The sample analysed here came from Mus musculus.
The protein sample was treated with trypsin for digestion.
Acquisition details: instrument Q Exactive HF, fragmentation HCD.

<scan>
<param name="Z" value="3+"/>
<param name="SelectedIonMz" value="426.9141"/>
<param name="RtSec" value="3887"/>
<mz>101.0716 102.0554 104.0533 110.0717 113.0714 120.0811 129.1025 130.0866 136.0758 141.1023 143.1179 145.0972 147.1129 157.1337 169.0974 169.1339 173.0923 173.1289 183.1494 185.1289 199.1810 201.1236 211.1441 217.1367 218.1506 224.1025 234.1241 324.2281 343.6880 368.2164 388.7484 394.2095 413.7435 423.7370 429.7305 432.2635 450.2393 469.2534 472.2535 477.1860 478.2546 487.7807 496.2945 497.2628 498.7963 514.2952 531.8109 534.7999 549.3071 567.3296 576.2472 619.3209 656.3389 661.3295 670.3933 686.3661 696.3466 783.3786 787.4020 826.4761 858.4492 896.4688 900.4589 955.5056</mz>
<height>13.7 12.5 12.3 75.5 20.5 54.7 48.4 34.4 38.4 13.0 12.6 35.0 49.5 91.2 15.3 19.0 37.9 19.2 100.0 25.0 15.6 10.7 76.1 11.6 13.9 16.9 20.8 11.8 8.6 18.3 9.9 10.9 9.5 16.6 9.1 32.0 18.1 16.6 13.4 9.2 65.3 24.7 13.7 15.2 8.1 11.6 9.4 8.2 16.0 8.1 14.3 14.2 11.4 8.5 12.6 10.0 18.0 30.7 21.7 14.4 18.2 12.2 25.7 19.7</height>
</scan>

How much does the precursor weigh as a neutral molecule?
1277.720 Da, which is the difference m/z − 1.00728 multiplied by 3.

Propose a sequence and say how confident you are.
PLLPATHVTMAK
Match probability: 99%

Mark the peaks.
147.1129 (y1), 218.1506 (y2), 450.2393 (y4), 549.3071 (y5), 686.3661 (y6), 343.6880 (y6²⁺), 394.2095 (y7²⁺), 858.4492 (y8), 429.7305 (y8²⁺), 955.5056 (y9), 478.2546 (y9²⁺), 534.7999 (y10²⁺), 211.1441 (b2), 324.2281 (b3), 129.1025 (y1-H2O), 130.0866 (y1-NH3), 201.1236 (y2-NH3), 469.2534 (y9-H2O²⁺), 183.1494 (a2), 141.1023 (int PA-CO), 145.0972 (int AT-CO), 169.0974 (int PA), 173.0923 (int AT), 104.0533 (imm(M)), 110.0717 (imm(H))

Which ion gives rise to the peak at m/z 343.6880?
m/z 343.6880 is assigned as y6²⁺, that is, the last 6 residues (HVTMAK), charge 2+.

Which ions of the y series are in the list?
y1, y2, y4, y5, y6, y7, y8, y9 and y10.